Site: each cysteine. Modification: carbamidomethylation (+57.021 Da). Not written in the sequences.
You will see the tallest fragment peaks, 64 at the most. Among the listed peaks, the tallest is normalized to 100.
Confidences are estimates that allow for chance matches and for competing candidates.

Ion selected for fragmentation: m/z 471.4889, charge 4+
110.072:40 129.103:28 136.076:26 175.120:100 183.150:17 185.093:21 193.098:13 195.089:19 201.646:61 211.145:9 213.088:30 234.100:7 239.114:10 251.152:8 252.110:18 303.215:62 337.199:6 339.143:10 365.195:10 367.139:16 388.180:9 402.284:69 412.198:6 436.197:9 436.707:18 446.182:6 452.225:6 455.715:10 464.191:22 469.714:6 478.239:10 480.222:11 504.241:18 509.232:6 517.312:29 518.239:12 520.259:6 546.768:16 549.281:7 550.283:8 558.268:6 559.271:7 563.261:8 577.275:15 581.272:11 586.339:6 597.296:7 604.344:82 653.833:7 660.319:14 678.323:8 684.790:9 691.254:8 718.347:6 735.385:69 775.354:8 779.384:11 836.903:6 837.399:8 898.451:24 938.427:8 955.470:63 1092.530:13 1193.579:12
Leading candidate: LPDGGHLTHGYMSDVKR - 99%
Mods: none; Error: +5.8 ppm; Matched intensity: 77%; Bonds covered: 13 of 16; From protein: Serine hydroxymethyltransferase, mitochondrial (SHMT2, P34897)
Peak identities: 110.072 -> H immonium | 136.076 -> Y immonium | 175.120 -> y1 | 183.150 -> a2 | 185.093 -> internal PD-CO | 195.089 -> internal GH | 201.646 -> y3^2 | 211.145 -> b2 | 213.088 -> internal PD | 239.114 -> internal TH | 251.152 -> internal HL | 252.110 -> internal GGH | 303.215 -> y2 | 365.195 -> internal GGHL | 367.139 -> internal DGGH | 402.284 -> y3 | 464.191 -> internal PDGGH | 478.239 -> y8^2 | 517.312 -> y4 | 546.768 -> y9^2 | 549.281 -> a6 | 558.268 -> y15^3 | 559.271 -> b6-H2O | 577.275 -> b6 | 586.339 -> y5-H2O | 597.296 -> y10^2 | 604.344 -> y5 | 653.833 -> y11^2 | 735.385 -> y6 | 779.384 -> y14^2 | 836.903 -> y15^2 | 837.399 -> y15^2 M+1 | 898.451 -> y7 | 955.470 -> y8 | 1092.530 -> y9 | 1193.579 -> y10

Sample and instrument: Sampled organism(s): Homo sapiens. Method used for fragmentation: HCD.